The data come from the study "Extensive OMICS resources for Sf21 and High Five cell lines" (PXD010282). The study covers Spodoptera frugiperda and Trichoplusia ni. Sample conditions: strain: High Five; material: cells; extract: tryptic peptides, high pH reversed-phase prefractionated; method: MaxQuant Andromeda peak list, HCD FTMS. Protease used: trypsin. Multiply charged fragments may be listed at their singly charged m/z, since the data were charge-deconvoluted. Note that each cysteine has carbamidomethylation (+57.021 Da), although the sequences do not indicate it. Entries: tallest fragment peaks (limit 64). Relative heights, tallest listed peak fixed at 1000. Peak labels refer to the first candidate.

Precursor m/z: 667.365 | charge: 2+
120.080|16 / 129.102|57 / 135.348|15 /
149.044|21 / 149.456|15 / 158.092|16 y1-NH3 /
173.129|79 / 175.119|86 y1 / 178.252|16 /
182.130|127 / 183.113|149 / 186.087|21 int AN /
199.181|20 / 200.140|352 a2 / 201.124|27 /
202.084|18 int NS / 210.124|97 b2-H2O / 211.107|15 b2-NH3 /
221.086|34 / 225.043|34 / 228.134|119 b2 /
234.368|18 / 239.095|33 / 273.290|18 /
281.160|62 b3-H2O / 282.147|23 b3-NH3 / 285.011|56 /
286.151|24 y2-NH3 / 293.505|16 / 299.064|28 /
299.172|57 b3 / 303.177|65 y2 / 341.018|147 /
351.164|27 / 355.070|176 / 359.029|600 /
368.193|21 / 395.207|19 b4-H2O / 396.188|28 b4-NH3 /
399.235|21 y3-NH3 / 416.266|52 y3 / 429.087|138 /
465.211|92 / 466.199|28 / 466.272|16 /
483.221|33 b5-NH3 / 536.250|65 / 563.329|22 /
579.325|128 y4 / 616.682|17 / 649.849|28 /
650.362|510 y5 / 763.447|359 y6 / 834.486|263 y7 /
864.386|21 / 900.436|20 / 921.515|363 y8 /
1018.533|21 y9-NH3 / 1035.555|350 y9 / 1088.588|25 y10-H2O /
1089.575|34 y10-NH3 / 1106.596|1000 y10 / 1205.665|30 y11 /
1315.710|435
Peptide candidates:
1. QVANSAIAYLQR: 99%
Modified residues: none
Chemical formula: C58H96N18O18
Calculated monoisotopic mass: 1332.7150 Da
Share of listed intensity explained: 61%